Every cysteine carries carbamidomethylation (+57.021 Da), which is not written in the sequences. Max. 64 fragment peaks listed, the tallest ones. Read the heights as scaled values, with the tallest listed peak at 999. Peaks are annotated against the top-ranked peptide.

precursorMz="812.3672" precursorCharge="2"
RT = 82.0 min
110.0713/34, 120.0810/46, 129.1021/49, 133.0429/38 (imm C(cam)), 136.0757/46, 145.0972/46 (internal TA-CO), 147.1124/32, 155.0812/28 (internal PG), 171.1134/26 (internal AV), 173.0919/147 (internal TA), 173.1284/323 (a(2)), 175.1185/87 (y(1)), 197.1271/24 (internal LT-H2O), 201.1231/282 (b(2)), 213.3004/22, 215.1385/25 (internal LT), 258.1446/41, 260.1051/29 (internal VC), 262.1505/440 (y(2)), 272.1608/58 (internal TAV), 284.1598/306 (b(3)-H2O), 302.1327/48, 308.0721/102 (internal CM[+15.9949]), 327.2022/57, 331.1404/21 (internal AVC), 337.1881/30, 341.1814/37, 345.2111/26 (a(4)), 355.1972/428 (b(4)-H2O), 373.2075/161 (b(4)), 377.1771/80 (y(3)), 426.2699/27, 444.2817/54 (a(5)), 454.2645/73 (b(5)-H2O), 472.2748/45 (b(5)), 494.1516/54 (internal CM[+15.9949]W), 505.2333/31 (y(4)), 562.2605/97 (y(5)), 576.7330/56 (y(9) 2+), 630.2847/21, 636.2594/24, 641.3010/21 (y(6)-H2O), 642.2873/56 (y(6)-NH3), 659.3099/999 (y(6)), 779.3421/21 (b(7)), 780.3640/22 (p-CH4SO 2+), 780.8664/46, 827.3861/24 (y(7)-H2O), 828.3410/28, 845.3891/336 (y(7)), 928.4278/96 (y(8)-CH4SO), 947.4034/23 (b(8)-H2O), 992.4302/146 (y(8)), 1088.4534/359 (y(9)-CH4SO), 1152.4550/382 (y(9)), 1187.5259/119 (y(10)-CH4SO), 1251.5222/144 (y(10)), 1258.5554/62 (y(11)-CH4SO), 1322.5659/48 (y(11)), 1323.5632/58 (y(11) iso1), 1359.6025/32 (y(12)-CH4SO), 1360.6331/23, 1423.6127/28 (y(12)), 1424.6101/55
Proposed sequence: SLTAVCM[+15.9949]WPGQDSR, 99%
Modified residues: oxidation on M7 | Molecular formula: C67H106N20O23S2 | Theoretical neutral mass: 1622.7181 Da | Observed mass: 1622.720 Da | Order not fixed by the main ion series: S1-L2

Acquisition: Sample organism: Mus musculus. Experimental condition: genotype: wild type; material: spleen; extract: integral membrane fraction (carbonate-extracted); time: adult. Cleavage enzyme: trypsin.